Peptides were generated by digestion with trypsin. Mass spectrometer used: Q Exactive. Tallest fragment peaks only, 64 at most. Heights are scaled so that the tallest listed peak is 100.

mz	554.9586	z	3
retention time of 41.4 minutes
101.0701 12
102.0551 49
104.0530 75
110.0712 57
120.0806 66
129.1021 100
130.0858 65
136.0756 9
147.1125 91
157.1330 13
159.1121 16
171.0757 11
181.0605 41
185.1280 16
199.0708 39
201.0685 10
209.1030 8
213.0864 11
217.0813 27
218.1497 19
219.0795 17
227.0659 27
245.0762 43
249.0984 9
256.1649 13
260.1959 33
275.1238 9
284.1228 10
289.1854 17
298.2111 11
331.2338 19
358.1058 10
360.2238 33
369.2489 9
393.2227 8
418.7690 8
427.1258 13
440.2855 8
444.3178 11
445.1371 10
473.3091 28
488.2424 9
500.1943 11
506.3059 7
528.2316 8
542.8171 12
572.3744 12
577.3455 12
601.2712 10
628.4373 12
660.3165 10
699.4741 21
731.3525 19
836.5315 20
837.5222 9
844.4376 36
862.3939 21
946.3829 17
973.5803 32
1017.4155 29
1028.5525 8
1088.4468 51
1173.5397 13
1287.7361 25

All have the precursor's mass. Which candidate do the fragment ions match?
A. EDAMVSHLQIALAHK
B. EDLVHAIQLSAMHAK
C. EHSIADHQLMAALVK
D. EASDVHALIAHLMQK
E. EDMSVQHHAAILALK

(E)
Series b and y, matched ions: 2 for A, 3 for B, 1 for C, 1 for D and 9 for E.

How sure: 0.99
Peaks accounted for:
| m/z | ion |
|---|---|
| 129.1021 | y1-H2O |
| 147.1125 | y1 |
| 104.0530 | immonium M |
| 130.0858 | y1-NH3 |
| 110.0712 | immonium H |
| 1088.4468 | b10-H2O |
| 102.0551 | a1 |
| 245.0762 | b2 |
| 260.1959 | y2 |
| 1017.4155 | b9-H2O |
| 227.0659 | b2-H2O |
| 217.0813 | a2 |
| 699.4741 | y7 |
| 836.5315 | y8 |
| 331.2338 | y3 |
| 219.0795 | int(MS) |
| 946.3829 | b8-H2O |
| 185.1280 | int(AI) |
| 256.1649 | int(AAI) |
| 157.1330 | int(AI-CO) |
| 628.4373 | y6 |
| 101.0701 | immonium Q |
| 542.8171 | y10-NH3 2+ |
| 298.2111 | int(AIL) |
| 444.3178 | y4 |
| 445.1371 | b4-H2O |
| 201.0685 | int(MS-H2O) |
| 601.2712 | b11-H2O 2+ |
| 358.1058 | b3-H2O |
| 369.2489 | int(AAIL) |
| 275.1238 | int(HH) |
| 209.1030 | int(HA) |
| 418.7690 | y8 2+ |
| 393.2227 | int(HAAI) |